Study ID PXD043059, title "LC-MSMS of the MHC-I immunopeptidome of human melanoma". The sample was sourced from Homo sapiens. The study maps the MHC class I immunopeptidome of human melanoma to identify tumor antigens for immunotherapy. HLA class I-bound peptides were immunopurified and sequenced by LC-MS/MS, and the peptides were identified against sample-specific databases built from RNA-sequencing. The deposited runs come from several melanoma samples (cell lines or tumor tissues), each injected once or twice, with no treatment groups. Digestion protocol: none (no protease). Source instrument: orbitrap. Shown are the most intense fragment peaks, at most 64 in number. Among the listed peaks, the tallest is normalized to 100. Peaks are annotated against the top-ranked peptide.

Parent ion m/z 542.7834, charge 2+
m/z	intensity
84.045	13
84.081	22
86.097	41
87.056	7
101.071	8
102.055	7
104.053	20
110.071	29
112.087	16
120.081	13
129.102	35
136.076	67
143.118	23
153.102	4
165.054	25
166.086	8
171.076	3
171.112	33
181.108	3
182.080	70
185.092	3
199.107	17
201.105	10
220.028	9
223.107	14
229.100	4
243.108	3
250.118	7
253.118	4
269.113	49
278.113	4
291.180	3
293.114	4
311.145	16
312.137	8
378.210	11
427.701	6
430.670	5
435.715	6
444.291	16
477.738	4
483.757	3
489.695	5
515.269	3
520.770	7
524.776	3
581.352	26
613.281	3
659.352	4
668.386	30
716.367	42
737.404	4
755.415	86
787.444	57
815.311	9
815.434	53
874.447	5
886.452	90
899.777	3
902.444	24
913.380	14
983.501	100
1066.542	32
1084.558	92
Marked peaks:
444.291,y4
581.352,y5 +H
291.180,y5++
668.386,y6 +S
755.415,y7 +S
378.210,y7++
886.452,y8 +M
983.501,y9 +P
199.107,b2 +TP
427.701,b8++
737.404,y7-H2O
312.137,b3-H2O
171.112,a2
1084.558,parent
86.097,immonium L/I
104.053,immonium M
110.071,immonium H
112.087,immonium R-NH3
Interpretation: TPMSSHGRVL, probability 0.99
Modified residues: none | Molecular formula: C45H77N15O14S | Calculated mass: 1083.5495 Da | Intensity explained: 47% | Backbone bonds with an ion: 7 of 9 | Protein match: E3 ubiquitin-protein ligase AMFR (AMFR, Q9UKV5) | Residues: 178-187 | Protein's organism: Homo sapiens | Precursor neutral mass: 1083.552 Da | Residues whose order the peaks leave open: G7-R8, V9-L10